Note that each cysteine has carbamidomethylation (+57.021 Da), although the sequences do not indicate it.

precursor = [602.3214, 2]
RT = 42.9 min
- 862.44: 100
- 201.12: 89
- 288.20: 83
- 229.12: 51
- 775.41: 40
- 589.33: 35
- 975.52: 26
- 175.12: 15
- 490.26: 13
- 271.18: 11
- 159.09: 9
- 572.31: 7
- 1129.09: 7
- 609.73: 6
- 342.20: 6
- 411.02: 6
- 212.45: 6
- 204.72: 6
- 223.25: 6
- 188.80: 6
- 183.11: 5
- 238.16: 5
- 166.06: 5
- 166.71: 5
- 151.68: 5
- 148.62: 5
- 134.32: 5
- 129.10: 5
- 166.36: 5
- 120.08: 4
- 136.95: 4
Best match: DLISWVSDIR (prob. 0.99)
Modifications: none; Calculated monoisotopic mass: 1202.6295 Da; Precursor mass error: -1.1 ppm; Share of listed intensity explained: 84%; Cleavages seen: 7 of 9; Precursor neutral mass: 1202.628 Da
What each peak is: y7 862.44; a2 201.12; y2 288.20; b2 229.12; y6 775.41; y5 589.33; y8 975.52; y1 175.12; y4 490.26; y2-17 271.18; imm. W 159.09; y5-17 572.31; b3 342.20

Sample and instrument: The proteins were cleaved with trypsin. The spectra were recorded on Orbitrap Fusion.